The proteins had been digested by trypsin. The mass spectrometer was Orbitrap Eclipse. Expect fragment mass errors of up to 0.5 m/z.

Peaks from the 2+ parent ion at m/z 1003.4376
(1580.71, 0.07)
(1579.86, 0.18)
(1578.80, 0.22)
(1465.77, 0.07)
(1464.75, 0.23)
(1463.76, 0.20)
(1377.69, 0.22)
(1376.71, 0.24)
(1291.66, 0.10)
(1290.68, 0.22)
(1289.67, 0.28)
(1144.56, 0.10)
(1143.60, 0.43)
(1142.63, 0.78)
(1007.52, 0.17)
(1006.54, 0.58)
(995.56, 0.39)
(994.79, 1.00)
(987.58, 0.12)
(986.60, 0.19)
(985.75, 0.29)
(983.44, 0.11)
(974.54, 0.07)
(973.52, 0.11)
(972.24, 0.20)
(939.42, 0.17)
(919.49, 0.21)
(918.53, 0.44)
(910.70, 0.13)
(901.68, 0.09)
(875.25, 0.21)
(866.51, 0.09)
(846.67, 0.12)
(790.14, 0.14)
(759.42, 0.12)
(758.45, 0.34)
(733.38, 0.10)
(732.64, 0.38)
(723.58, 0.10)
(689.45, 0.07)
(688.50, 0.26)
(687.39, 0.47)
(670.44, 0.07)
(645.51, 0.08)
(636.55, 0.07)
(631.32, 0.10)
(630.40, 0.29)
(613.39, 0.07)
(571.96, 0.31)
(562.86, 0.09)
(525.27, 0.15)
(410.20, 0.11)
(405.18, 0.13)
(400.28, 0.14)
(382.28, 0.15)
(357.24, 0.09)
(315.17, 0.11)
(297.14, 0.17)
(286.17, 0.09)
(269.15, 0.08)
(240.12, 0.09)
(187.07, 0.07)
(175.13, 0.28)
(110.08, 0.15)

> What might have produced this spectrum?
  EGAGLDSSFHSC(cam)AGPQTER [near certain, 99%]

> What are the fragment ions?
y1 = 175.13 | y3 = 405.18 | y6 = 687.39 | y7 = 758.45 | y8 = 918.53 | y10 = 1142.63 | y10^2+ = 571.96 | y11 = 1289.67 | y11^2+ = 645.51 | y13 = 1463.76 | y13^2+ = 732.64 | y14 = 1578.80 | y14^2+ = 790.14 | y15^2+ = 846.67 | y16^2+ = 875.25 | y17^2+ = 910.70 | b2 = 187.07 | b4 = 315.17 | y2-18 = 286.17 | y6-17 = 670.44 | y10-18^2+ = 562.86 | y11-18^2+ = 636.55 | y13-18^2+ = 723.58 | b3-18 = 240.12 | b4-18 = 297.14 | b5-18 = 410.20 | b6-18 = 525.27 | b10-18 = 983.44 | a5 = 400.28 | a10 = 973.52 | b7 or y5 = 630.40 | y12 or b14 = 1376.71 | precursor-18^2+ = 994.79 | Imm-H = 110.08 | y6 isotope = 688.50 | y7 isotope = 759.42 | y8 isotope = 919.49 | y10 isotope = 1143.60 | y11 isotope = 1290.68 | y13 isotope = 1464.75 | y14 isotope = 1579.86

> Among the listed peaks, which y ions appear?
y1, y3, y6, y7, y8, y10, y11, y13, y14, y15, y16 and y17.

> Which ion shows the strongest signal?
The ion precursor-18^2+ gives the peak at m/z 994.79; it corresponds to the whole peptide after loss of water.

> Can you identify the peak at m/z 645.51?
The peak at m/z 645.51 is y11^2+: the last 11 residues (FHSCAGPQTER), charge 2+.